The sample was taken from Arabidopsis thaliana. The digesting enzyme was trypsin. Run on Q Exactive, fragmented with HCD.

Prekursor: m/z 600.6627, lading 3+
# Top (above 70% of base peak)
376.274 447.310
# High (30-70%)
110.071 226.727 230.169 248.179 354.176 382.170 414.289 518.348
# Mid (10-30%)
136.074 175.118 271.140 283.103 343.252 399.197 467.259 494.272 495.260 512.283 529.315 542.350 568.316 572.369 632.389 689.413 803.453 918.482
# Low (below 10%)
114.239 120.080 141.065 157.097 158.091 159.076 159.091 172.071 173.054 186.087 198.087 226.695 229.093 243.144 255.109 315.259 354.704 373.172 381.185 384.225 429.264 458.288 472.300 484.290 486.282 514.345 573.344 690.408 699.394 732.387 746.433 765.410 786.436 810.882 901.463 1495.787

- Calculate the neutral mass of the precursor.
  The value is 1798.966 Da, the product of (m/z − 1.00728) and 3.

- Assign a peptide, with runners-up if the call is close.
  QGGGVIITGVDGGGNAAK[TMT6plex] [0.99]

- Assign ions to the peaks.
  141.065 is internal TG-H2O, 157.097 is internal GV, 158.091 is a(2), 159.076 is internal TG, 172.071 is internal GN, 173.054 is internal DG, 186.087 is b(2), 229.093 is internal GGN, 230.169 is tag ion, 271.140 is internal GGGV, 283.103 is b(4)-NH3, 373.172 is internal TGVD, 376.274 is y(1), 381.185 is b(5)-H2O, 382.170 is b(5)-NH3, 399.197 is b(5), 447.310 is y(2), 484.290 is a(6), 494.272 is b(6)-H2O, 512.283 is b(6), 518.348 is y(3), 632.389 is y(4), 689.413 is y(5), 746.433 is y(6), 786.436 is y(7)-NH3, 803.453 is y(7), 901.463 is y(8)-NH3, 918.482 is y(8)

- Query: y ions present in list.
  y1, y2, y3, y4, y5, y6, y7 and y8.